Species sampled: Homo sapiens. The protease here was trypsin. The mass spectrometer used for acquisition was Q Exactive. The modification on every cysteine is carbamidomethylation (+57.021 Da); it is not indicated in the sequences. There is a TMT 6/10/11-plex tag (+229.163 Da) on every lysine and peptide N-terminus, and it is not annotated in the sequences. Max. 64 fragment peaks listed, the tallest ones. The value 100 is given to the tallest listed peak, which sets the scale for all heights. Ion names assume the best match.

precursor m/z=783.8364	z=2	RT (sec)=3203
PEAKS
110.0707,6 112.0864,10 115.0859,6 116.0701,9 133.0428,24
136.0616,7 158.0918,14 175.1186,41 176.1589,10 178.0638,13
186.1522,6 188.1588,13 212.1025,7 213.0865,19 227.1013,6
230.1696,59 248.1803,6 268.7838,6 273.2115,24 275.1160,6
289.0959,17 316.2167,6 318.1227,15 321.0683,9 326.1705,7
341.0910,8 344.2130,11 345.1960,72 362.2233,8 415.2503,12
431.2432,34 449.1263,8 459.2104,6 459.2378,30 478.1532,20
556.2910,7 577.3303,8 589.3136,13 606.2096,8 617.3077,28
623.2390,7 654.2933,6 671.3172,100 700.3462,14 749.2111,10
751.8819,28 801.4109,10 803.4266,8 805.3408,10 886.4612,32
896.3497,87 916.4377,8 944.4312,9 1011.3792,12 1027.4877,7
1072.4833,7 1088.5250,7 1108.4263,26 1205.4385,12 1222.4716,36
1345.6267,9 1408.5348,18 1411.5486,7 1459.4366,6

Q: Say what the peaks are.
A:
671.3172 b_4
896.3497 y_6
345.1960 b_1
230.1696 intact tag
175.1186 y_1
1222.4716 y_9
431.2432 a_2
459.2378 b_2
1108.4263 y_8
133.0428 C(cam) immonium
478.1532 y_3-NH3
213.0865 int. PD
289.0959 int. CQ
318.1227 y_2-NH3
158.0918 y_1-NH3
1011.3792 y_7
1205.4385 y_9-NH3
112.0864 R-NH3 immonium
944.4312 b_6
321.0683 int. CC
449.1263 int. CQC
606.2096 y_4-NH3
916.4377 a_6
212.1025 int. NP
556.2910 b_3
1072.4833 b_7
623.2390 y_4
326.1705 int. PDL
654.2933 b_4-NH3

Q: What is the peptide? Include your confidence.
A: DNPDLCQCCR
Assignment confidence: 99%